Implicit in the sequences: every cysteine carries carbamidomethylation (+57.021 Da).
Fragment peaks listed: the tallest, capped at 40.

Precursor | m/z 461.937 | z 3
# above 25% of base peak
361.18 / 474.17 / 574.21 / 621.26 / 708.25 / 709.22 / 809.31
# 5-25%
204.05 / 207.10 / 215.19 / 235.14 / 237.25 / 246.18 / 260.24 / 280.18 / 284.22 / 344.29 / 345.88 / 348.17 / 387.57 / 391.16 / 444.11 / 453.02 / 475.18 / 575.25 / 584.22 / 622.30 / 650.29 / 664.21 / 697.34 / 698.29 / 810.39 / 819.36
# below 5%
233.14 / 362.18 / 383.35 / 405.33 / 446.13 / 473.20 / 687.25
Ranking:
1. KGELVGLIGANGAGK - 90%
Protein: Uncharacterized ABC transporter ATP-binding protein YthP (ythP, O34977); Protein positions: 30-44; Measured neutral mass: 1382.789 Da; Stretches of unproven order: K1-G6, G9-A10, N11-A13, G14-K15
Assigned peaks: y2 at 204.05, y8^2 at 344.29, y5 at 446.13, y7 at 574.21, y7 M+1 at 575.25, b6 at 584.22, y8 at 687.25, b7 at 697.34, b7 M+1 at 698.29

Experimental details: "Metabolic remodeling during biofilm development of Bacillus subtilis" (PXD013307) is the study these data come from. Organism: Bacillus subtilis subsp. subtilis NCIB 3610 = ATCC 6051 = DSM 10. For digestion, trypsin was used. Acquired with HCD fragmentation. The fragment scans are low resolution (about ±0.5 m/z).